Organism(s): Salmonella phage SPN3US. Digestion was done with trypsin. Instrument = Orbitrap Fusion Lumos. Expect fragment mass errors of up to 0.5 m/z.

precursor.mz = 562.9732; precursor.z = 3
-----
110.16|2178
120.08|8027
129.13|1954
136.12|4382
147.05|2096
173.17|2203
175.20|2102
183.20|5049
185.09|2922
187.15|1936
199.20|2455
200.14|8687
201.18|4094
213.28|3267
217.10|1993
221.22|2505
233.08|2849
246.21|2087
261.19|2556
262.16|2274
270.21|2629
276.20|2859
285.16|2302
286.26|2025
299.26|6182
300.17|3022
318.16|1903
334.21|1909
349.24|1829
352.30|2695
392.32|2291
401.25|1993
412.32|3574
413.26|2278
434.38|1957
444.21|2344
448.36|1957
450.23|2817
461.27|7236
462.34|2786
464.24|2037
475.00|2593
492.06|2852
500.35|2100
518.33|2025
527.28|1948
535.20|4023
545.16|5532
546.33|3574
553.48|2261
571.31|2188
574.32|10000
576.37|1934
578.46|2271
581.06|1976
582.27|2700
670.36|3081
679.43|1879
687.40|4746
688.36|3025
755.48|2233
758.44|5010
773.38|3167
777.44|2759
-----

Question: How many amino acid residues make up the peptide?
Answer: 15 residues long.

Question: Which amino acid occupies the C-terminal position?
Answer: The residue is arginine (R).

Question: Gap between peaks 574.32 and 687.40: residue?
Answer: The spacing of 113.08 matches leucine or isoleucine (L/I), whose residue mass is 113.08.

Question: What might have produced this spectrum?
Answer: {"QLESETLQAIIAQSR": "99%"}

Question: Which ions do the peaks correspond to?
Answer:
* 175.20 = y1
* 262.16 = y2
* 392.32 = b7-H2O 2+
* 401.25 = b7 2+
* 444.21 = y4-NH3 or y8 2+
* 461.27 = y4
* 462.34 = y4 iso1
* 500.35 = y9 2+
* 574.32 = y5
* 687.40 = y6
* 758.44 = y7